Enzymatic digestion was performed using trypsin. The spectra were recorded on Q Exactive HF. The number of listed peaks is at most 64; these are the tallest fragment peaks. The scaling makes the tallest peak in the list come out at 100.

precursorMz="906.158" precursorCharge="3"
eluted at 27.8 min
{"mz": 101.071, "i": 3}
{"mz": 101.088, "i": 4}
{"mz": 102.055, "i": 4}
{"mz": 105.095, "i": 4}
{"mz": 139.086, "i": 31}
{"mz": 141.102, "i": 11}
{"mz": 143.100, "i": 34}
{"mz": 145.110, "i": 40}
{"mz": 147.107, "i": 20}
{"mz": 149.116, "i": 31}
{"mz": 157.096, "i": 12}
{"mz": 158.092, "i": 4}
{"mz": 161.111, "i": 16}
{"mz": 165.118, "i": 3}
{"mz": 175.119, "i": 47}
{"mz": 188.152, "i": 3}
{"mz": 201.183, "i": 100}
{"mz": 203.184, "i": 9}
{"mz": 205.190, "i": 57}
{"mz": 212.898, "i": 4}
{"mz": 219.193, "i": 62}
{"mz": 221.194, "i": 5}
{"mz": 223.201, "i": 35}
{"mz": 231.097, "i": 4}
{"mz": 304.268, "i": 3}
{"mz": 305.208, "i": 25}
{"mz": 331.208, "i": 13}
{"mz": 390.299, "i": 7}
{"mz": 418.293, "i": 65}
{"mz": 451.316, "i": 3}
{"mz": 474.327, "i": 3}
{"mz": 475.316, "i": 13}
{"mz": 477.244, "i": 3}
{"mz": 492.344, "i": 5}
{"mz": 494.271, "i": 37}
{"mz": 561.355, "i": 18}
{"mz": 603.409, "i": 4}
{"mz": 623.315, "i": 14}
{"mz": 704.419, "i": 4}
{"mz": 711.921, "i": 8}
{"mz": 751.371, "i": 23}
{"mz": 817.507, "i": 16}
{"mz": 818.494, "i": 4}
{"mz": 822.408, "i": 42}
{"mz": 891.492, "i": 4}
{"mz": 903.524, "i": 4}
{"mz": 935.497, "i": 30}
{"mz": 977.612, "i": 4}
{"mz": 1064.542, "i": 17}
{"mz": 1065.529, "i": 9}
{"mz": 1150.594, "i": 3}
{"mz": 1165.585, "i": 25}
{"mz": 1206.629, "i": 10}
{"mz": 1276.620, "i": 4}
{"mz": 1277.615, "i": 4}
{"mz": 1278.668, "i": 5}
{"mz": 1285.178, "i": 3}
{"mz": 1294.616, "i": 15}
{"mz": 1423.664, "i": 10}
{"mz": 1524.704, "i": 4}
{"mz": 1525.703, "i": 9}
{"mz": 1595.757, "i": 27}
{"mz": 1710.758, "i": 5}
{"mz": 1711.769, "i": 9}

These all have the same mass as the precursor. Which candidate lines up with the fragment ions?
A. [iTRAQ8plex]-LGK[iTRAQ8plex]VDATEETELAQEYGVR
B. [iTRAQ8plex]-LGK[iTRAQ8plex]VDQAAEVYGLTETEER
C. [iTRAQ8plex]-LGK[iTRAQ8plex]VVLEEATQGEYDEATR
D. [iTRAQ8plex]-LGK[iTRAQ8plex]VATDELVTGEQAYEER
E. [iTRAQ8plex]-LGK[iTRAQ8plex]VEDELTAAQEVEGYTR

Answer: A, [iTRAQ8plex]-LGK[iTRAQ8plex]VDATEETELAQEYGVR. Ion matches (b and y): 19 for A, 6 for B, 4 for C, 7 for D and 4 for E.

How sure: 99%
Marked peaks:
101.071: Q immonium
102.055: E immonium
157.096: GV internal
158.092: y(1)-NH3
175.119: y(1)
231.097: TE internal
331.208: y(3)
390.299: a(1)
418.293: b(1)
475.316: b(2)
477.244: y(4)-NH3
494.271: y(4)
561.355: b(5)²⁺
623.315: y(5)
704.419: GK[iTRAQ8plex]VD internal
711.921: b(8)²⁺
751.371: y(6)
822.408: y(7)
891.492: b(11)²⁺
935.497: y(8)
1064.542: y(9)
1165.585: y(10)
1276.620: y(11)-H2O
1277.615: y(11)-NH3
1294.616: y(11)
1423.664: y(12)
1524.704: y(13)
1595.757: y(14)
1710.758: y(15)
1711.769: y(15) M+1